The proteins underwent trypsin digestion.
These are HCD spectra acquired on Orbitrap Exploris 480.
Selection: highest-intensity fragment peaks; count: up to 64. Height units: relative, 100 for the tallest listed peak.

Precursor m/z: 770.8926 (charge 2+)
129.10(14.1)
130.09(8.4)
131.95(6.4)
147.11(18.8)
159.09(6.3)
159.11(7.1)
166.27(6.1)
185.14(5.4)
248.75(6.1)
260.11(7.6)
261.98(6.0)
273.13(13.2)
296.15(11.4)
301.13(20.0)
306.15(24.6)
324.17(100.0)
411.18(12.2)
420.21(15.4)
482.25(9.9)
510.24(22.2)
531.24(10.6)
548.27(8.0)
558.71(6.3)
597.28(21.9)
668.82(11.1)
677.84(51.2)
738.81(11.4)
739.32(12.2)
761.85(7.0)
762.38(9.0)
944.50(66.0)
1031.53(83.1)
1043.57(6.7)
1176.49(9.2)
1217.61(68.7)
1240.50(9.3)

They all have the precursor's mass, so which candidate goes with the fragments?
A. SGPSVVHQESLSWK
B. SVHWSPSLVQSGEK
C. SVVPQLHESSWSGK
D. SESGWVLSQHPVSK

Answer: B

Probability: 99%
Explained peaks: b3 at 324.17, y10 at 1031.53, y11 at 1217.61, y9 at 944.50, y12++ at 677.84, b3-H2O at 306.15, b4 at 510.24, b5 at 597.28, y1 at 147.11, y4 at 420.21, y1-H2O at 129.10, int HWS at 411.18, y5-NH3 at 531.24, a4 at 482.25, p-NH3++ at 762.38, y1-NH3 at 130.09, y5 at 548.27, a2 at 159.11, imm. W at 159.09